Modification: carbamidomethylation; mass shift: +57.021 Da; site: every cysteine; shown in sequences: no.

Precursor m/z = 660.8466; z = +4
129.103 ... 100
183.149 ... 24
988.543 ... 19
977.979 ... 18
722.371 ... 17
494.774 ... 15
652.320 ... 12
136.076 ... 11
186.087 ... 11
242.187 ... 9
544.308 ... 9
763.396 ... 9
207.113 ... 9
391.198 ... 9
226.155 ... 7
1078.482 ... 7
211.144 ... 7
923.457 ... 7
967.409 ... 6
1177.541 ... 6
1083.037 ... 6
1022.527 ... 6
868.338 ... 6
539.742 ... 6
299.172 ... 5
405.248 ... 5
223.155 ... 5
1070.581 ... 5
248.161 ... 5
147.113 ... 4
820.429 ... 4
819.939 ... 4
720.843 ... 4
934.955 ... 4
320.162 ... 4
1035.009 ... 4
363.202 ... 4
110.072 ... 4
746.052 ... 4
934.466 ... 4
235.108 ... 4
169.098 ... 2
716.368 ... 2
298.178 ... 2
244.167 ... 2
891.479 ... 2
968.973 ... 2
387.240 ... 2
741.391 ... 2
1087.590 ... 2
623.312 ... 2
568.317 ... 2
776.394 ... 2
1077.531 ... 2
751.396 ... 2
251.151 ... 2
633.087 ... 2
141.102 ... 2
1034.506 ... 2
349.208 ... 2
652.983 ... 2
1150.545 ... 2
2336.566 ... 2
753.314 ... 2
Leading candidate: IKYAPISGGDHAEVDVPKSQQATTK
Posterior probability: 99%
PTMs: none
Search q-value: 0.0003
Taxon: Homo sapiens
Neutral mass: 2639.357 Da
Residues the ladder does not order: I1-K2, G8-D10, A12-D15, S19-A22
Peak labels:
| m/z | ion |
|---|---|
| 129.103 | y1-18 |
| 988.543 | y9 |
| 977.979 | y19^2+ |
| 722.371 | y21^3+ |
| 494.774 | y9^2+ |
| 652.320 | y19^3+ |
| 136.076 | imm Y |
| 242.187 | b2 |
| 544.308 | y10^2+ |
| 763.396 | y7 |
| 1083.037 | y21^2+ |
| 405.248 | b3 |
| 1070.581 | y10-17 |
| 248.161 | y2 |
| 147.113 | y1 |
| 819.939 | y15^2+ |
| 1035.009 | y20^2+ iso1 |
| 363.202 | y10^3+ |
| 110.072 | imm H |
| 746.052 | y22^3+ |
| 934.466 | y18^2+ |
| 298.178 | PIS internal |
| 891.479 | y8 |
| 968.973 | y19-18^2+ |
| 387.240 | b3-18 |
| 1087.590 | y10 |
| 623.312 | y18^3+ |
| 751.396 | y14^2+ |
| 1034.506 | y20^2+ |
| 349.208 | y3 |

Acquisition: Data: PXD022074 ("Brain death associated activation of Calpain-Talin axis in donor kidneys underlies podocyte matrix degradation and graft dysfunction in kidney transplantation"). The sample material stems from Homo sapiens. For digestion, trypsin was used. Note that the instrument was Q Exactive HF.